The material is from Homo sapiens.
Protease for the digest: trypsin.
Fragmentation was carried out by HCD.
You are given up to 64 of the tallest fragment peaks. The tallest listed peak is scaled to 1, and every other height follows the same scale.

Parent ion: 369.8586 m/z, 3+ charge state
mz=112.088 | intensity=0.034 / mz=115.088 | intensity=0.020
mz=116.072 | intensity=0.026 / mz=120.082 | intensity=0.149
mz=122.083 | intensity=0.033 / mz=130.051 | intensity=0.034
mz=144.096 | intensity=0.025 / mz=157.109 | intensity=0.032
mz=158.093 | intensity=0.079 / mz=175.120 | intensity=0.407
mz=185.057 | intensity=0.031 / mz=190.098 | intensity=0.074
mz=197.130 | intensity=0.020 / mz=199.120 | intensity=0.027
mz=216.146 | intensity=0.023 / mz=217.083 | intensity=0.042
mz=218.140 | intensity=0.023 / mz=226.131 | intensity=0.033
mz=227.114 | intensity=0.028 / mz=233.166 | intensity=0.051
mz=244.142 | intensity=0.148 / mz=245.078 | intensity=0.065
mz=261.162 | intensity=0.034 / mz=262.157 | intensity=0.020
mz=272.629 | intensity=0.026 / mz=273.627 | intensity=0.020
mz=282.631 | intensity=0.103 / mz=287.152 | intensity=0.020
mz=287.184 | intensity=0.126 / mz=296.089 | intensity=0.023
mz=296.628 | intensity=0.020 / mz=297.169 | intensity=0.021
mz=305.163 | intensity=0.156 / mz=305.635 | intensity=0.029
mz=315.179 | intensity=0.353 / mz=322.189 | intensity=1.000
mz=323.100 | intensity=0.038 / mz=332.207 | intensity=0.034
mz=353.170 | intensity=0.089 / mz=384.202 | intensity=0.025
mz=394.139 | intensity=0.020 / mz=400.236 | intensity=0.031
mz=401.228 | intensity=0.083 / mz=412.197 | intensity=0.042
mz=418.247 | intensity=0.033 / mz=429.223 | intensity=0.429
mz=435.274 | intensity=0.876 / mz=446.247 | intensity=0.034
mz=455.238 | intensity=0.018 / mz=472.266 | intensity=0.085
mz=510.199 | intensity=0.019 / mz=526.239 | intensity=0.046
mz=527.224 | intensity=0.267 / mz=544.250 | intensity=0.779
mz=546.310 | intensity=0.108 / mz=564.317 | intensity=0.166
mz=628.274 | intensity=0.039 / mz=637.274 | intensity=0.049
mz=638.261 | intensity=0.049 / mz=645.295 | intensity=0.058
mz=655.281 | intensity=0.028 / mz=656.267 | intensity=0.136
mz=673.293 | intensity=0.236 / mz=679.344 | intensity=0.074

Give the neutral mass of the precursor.
A neutral mass of 1106.554 Da follows from (m/z − 1.00728) × 3.

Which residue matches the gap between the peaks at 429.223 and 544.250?
Observed 115.027, residue mass 115.027, matched to aspartate (D).

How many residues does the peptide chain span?
Peptide length = 9 residues.

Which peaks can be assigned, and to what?
175.120 is y(1); 322.189 is y(2); 435.274 is y(3); 218.140 is y(3)(2+); 564.317 is y(4); 679.344 is y(5); 244.142 is b(2); 315.179 is b(3); 158.093 is b(3)(2+); 429.223 is b(4); 544.250 is b(5); 272.629 is b(5)(2+); 673.293 is b(6); 157.109 is y(1)-H2O; 305.163 is y(2)-NH3; 418.247 is y(3)-NH3; 546.310 is y(4)-H2O; 226.131 is b(2)-H2O; 227.114 is b(2)-NH3; 297.169 is b(3)-H2O; 412.197 is b(4)-NH3; 526.239 is b(5)-H2O; 527.224 is b(5)-NH3; 655.281 is b(6)-H2O; 656.267 is b(6)-NH3; 216.146 is a(2); 287.184 is a(3); 401.228 is a(4); 645.295 is a(6); 217.083 is internal DE-CO; 233.166 is internal LF-CO; 245.078 is internal DE; 261.162 is internal LF; 112.088 is Imm-R-NH3; 120.082 is Imm-F

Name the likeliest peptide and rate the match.
1. RSANDELFR [99%]